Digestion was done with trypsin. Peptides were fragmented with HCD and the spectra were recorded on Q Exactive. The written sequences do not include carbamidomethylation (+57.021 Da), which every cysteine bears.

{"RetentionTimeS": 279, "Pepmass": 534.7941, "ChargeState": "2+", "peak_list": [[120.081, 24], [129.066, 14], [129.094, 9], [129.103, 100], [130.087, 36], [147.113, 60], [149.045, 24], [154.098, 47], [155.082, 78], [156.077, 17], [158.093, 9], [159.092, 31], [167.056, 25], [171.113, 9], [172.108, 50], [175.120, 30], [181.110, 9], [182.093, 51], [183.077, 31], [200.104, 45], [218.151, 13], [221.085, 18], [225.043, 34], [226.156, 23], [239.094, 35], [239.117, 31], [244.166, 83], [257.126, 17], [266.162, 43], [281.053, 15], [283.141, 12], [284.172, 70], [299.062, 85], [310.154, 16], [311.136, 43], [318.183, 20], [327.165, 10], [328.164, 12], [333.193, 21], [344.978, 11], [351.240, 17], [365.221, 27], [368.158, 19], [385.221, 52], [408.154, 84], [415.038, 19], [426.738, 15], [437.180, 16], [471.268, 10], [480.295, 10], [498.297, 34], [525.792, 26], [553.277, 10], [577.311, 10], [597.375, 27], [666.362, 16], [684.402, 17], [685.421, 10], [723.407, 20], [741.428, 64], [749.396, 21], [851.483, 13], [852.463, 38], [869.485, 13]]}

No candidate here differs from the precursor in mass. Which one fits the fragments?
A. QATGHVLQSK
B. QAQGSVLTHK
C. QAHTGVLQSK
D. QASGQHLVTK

The answer is B. Matched b and y ions stand at 3 for A, 9 for B, 3 for C and 4 for D.

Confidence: very high
What each peak is: 147.113 -> y1, 284.172 -> y2, 385.221 -> y3, 597.375 -> y5, 684.402 -> y6, 741.428 -> y7, 869.485 -> y8, 200.104 -> b2, 328.164 -> b3, 129.103 -> y1-H2O, 130.087 -> y1-NH3, 266.162 -> y2-H2O, 480.295 -> y4-H2O, 851.483 -> y8-H2O, 852.463 -> y8-NH3, 426.738 -> y8-NH3++, 182.093 -> b2-H2O, 183.077 -> b2-NH3, 310.154 -> b3-H2O, 311.136 -> b3-NH3, 368.158 -> b4-NH3, 553.277 -> b6-H2O, 666.362 -> b7-H2O, 172.108 -> a2, 525.792 -> precursor-H2O++, 239.117 -> int TH, 257.126 -> int AQG